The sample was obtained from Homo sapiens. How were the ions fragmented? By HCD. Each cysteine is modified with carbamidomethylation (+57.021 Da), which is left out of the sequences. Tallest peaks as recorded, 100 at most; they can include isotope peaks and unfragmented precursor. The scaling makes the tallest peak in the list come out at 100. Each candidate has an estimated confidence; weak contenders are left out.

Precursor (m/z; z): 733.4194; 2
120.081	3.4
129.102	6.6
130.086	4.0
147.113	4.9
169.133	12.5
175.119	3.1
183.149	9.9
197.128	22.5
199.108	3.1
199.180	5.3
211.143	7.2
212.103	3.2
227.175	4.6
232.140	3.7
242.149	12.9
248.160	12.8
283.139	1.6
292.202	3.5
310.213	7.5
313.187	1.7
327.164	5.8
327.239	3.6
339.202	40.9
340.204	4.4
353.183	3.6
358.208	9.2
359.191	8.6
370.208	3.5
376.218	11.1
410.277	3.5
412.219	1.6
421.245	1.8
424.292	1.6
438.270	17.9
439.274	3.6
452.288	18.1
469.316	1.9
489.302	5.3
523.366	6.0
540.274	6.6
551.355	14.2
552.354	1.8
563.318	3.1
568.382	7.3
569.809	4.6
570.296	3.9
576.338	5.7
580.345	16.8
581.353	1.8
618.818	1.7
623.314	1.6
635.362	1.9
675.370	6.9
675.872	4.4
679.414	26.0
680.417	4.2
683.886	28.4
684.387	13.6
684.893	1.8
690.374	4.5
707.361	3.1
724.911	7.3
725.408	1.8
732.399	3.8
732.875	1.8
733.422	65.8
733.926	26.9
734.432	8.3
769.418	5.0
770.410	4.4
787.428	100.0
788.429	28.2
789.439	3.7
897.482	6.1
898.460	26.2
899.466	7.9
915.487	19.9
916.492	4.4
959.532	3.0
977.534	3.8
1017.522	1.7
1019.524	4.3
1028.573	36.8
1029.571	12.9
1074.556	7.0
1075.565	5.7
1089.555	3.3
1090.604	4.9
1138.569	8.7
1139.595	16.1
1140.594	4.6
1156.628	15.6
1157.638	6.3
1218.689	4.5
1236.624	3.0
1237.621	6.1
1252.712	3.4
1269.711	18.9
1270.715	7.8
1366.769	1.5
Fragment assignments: 147.11 -> y1 +K | 248.16 -> y2 +T | 376.22 -> y3 +Q | 489.30 -> y4 +I | 576.34 -> y5 +S | 690.37 -> y6 +N | 787.43 -> y7 +P | 915.49 -> y8 +Q | 1028.57 -> y9 +L | 1156.63 -> y10 +Q | 1269.71 -> y11 +L | 635.36 -> y11 2+ | 1366.77 -> y12 +P | 683.89 -> y12 2+ | 197.13 -> b2 +VP | 310.21 -> b3 +L | 438.27 -> b4 +Q | 551.36 -> b5 +L | 679.41 -> b6 +Q | 977.53 -> b9 +PNS | 1218.69 -> b11 +IQ | 129.10 -> y1-H2O | 130.09 -> y1-NH3 | 358.21 -> y3-H2O | 359.19 -> y3-NH3 | 769.42 -> y7-H2O | 770.41 -> y7-NH3 | 897.48 -> y8-H2O | 898.46 -> y8-NH3 | 1139.60 -> y10-NH3 | 569.81 -> y10-H2O 2+ | 675.37 -> y12-NH3 2+ | 292.20 -> b3-H2O | 421.25 -> b4-NH3 | 959.53 -> b9-H2O | 169.13 -> a2 | 410.28 -> a4 | 724.91 -> prec-NH3 2+ | 733.42 -> prec 2+ | 183.15 -> internal-PL-CO | 211.14 -> internal-PL | 212.10 -> internal-PN | 242.15 -> internal-LQ | 339.20 -> internal-PLQ | 370.21 -> internal-QLQ | 412.22 -> internal-PNSI | 452.29 -> internal-PLQL | 540.27 -> internal-PNSIQ | 580.35 -> internal-PLQLQ | 340.20 -> internal-PLQ 13C | 439.27 -> b4 13C | 552.35 -> b5 13C | 581.35 -> internal-PLQLQ 13C | 675.87 -> y12-NH3 2+ 13C | 680.42 -> b6 13C | 684.39 -> y12 2+ 13C | 684.89 -> y12 2+ 13C2 | 725.41 -> prec-NH3 2+ 13C | 733.93 -> prec 2+ 13C | 734.43 -> prec 2+ 13C2 | 788.43 -> y7 13C | 789.44 -> y7 13C2 | 899.47 -> y8-NH3 13C | 916.49 -> y8 13C | 1029.57 -> y9 13C | 1140.59 -> y10-NH3 13C | 1157.64 -> y10 13C | 1270.72 -> y11 13C
Putative peptide: VPLQLQPNSIQTK
Confidence: 0.99
Modifications: none | Formula: C65H112N18O20 | Explained intensity: 87% | Observed mass: 1464.824 Da | Order taken from the database: none